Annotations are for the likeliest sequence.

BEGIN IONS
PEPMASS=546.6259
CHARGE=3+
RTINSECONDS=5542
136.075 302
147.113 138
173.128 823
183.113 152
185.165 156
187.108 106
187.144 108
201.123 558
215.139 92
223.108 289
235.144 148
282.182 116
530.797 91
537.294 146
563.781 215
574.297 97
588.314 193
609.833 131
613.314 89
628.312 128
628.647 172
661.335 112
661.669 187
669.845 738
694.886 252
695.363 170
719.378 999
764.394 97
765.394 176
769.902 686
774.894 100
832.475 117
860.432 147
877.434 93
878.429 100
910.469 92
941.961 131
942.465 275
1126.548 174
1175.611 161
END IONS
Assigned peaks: 719.378 is y11++, 173.128 is a2, 669.845 is y10++, 769.902 is y12++, 201.123 is b2, 136.075 is immonium Y, 588.314 is y9++, 1175.611 is y9, 183.113 is b2-H2O, 147.113 is y1, 832.475 is y6, 282.182 is b3-H2O, 661.335 is y10-NH3++, 215.139 is y3-NH3++, 530.797 is y8++
Putative IDs:
#1 VTVYDEVEKEIK[Carboxymethyl]K (confidence 35%)
#2 VTVYDEVEK[Carboxymethyl]EIKK (confidence 35%)
The doubt is over which residue is modified.
Precursor neutral mass: 1636.856 Da

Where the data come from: Sample details: material: cell lysate; treatment: vehicle (DMSO); time: 4 h. The sample was digested using trypsin. Data acquired on Orbitrap Fusion.